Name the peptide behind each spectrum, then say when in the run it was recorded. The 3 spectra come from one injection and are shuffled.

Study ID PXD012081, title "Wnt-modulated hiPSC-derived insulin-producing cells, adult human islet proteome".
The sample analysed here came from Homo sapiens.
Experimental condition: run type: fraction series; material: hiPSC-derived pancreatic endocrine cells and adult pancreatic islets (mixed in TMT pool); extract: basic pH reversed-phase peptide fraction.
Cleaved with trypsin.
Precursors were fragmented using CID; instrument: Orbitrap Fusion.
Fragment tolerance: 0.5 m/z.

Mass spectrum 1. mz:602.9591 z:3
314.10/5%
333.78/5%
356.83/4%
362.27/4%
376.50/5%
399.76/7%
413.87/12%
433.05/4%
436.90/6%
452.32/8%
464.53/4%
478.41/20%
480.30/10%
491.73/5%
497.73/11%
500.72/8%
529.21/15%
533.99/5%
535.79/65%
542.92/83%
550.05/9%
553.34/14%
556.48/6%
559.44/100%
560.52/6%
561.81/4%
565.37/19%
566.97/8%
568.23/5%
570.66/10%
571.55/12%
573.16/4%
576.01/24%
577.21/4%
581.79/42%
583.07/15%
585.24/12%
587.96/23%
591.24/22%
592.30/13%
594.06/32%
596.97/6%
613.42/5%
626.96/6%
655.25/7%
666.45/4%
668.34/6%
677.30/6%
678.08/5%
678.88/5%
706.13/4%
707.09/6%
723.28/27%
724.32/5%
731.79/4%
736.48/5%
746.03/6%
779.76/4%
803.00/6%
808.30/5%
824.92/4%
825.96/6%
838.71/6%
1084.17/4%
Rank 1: (+229.16)-IHEGC(+57.02)EEPATHNAL (prob. 99%)
What each peak is: y7^2+ = 362.27 | b5^2+ = 413.87 | a2 = 452.32 | b6^2+ = 478.41 | b2 = 480.30 | b11^3+ = 497.73 | b12^3+ = 535.79 | b7^2+ = 542.92 | b13^3+ = 559.44 | y10^2+ = 571.55 | b9^2+ = 626.96 | b4 = 666.45 | b10^2+ = 677.30 | y7 = 723.28 | y7 13C = 724.32 | b11^2+ = 746.03 | b12^2+ = 803.00
Recorded at 40.7 min

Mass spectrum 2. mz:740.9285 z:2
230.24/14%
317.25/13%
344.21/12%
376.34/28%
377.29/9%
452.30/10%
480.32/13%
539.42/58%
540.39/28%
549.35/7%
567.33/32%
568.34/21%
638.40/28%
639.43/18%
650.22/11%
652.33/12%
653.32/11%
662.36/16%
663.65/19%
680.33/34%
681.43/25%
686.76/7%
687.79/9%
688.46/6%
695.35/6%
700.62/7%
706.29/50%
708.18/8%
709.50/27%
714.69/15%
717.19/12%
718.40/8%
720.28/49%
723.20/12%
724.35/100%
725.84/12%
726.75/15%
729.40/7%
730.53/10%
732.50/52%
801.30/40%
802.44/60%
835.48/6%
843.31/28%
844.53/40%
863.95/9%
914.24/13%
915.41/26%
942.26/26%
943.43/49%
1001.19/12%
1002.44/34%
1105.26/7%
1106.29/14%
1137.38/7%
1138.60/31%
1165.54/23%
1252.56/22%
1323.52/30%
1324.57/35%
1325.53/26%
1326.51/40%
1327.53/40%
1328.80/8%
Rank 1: (+229.16)-SYSIYVYK(+229.16) (prob. 99%)
What each peak is: b1 = 317.25 | y1 = 376.34 | y1 13C = 377.29 | a2 = 452.30 | b2 = 480.32 | y2 or a3 = 539.42 | b3-18 = 549.35 | b3 = 567.33 | y3 = 638.40 | a4 = 652.33 | b4-18 = 662.36 | b4 = 680.33 | y4 = 801.30 | b5 = 843.31
Recorded at 94.1 min

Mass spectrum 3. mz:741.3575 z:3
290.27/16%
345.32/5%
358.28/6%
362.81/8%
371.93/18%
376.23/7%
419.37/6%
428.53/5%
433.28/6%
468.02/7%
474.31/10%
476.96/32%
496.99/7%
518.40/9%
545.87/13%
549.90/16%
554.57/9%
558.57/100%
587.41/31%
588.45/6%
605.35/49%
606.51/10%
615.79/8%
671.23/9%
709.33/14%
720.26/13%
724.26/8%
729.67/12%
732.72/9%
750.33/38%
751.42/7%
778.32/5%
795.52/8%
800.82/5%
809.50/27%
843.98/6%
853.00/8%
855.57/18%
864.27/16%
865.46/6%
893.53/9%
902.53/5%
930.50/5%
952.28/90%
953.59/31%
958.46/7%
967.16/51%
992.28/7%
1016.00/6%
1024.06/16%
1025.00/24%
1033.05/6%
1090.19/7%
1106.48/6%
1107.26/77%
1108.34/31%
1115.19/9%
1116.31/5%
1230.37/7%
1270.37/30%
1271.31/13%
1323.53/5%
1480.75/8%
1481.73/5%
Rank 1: (+229.16)-DELYNQDYPIHSVEDR (prob. 99%)
What each peak is: y2 = 290.27 | b1 = 345.32 | y6^2+ = 371.93 | b2 = 474.31 | y8^2+ = 476.96 | y4 = 518.40 | y13^3+ = 545.87 | y9^2+ = 558.57 | b3 = 587.41 | b3 13C = 588.45 | y5 = 605.35 | y5 13C = 606.51 | y10^2+ = 615.79 | y11-17^2+ or y11-18^2+ = 671.23 | y6-18 = 724.26 | b4 = 750.33 | b4 13C = 751.42 | b11^2+ or y13-18^2+ = 809.50 | b12-18^2+ = 843.98 | b12^2+ = 853.00 | y7 = 855.57 | b5 = 864.27 | b5 13C = 865.46 | b13-18^2+ = 893.53 | b13^2+ = 902.53 | y15-18^2+ = 930.50 | y8 = 952.28 | b14^2+ = 967.16 | b6 = 992.28 | b7 = 1107.26 | b7 13C = 1108.34 | y10 = 1230.37 | b8 = 1270.37 | b8 13C = 1271.31 | b10 = 1480.75 | b10 13C = 1481.73
Recorded at 76.6 min